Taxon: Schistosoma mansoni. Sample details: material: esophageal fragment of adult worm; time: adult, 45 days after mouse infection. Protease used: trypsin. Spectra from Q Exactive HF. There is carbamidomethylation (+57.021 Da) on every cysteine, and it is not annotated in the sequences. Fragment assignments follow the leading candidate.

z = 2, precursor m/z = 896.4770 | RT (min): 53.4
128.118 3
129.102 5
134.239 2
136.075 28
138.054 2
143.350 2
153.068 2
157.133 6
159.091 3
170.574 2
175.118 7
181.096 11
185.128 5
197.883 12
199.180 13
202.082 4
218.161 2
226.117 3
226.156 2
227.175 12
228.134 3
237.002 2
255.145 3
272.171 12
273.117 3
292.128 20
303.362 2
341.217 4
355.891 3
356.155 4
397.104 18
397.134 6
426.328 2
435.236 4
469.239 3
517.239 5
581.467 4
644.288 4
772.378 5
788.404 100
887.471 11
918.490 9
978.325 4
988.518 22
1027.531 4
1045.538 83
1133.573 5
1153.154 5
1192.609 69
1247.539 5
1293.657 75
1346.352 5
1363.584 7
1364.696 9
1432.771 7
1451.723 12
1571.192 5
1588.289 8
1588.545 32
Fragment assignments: 175.118 y1 | 272.171 y2 | 435.236 y3 | 788.404 y6 | 887.471 y7 | 988.518 y8 | 1045.538 y9 | 1192.609 y10 | 1293.657 y11 | 1364.696 y12 | 1451.723 y13 | 227.175 b2 | 341.217 b3 | 255.145 y2-NH3 | 1027.531 y9-H2O | 199.180 a2 | 202.082 internal NS | 226.117 internal PQ | 228.134 internal LN | 273.117 internal NSA | 292.128 internal QY | 517.239 internal PQQY | 136.075 Imm-Y
Best candidate: LLNSATFGTVPQQYPR (0.90)
Modified residues: none
Formula: C81H126N22O24
Calculated mass: 1790.9315 Da
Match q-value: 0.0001
Protein: FFD domain-containing protein (A0A5K4F8M9)
Location: 402-417
Measured neutral mass: 1790.939 Da
Order not shown by the fragments: P11-Q13